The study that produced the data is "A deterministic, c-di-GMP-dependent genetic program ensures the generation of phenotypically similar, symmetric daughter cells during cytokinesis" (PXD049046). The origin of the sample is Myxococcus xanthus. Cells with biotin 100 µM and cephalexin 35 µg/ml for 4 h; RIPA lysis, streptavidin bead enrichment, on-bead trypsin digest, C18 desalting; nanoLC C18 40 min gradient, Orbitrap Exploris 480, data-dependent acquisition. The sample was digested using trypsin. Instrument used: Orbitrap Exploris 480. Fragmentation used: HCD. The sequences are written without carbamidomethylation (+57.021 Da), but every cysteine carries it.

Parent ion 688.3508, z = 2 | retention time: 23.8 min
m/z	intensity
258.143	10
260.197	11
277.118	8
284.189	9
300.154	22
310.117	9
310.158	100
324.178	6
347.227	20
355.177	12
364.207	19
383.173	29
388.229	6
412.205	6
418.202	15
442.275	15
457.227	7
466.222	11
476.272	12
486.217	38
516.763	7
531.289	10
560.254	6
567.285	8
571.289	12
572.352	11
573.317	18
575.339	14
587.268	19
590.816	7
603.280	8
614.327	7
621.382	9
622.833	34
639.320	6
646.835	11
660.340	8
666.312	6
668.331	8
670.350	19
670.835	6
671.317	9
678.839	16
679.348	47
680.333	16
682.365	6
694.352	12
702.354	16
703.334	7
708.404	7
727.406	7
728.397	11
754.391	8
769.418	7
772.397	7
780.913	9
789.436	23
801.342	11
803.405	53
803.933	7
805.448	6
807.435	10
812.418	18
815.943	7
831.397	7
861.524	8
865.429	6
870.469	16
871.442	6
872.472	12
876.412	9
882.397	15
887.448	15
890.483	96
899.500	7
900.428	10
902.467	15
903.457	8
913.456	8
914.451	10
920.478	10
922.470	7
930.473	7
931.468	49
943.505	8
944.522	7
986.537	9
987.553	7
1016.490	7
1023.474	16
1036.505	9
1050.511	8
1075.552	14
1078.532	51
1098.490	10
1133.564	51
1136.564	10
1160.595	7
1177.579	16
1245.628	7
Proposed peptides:
1. MK[Biotin]TVDVESLK (confidence 0.90)
Mods: biotinylation on K2 | Calculated mass: 1374.6887 Da | Intensity explained: 24% | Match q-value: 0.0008 | From protein: coproporphyrinogen oxidase (hemF, Q1CXJ4) | Location: 1-10 | Species: Myxococcus xanthus
Fragment matches: y8 at 890.483, p-H2O²⁺ at 679.348, b2 at 486.217, y9²⁺ at 622.833, y7 at 789.436, y3 at 347.227, b3 at 587.268, y5 at 575.339, y8-H2O at 872.472, y4 at 476.272, y2 at 260.197, b6 at 900.428, b8-H2O at 1098.490, b4-H2O at 668.331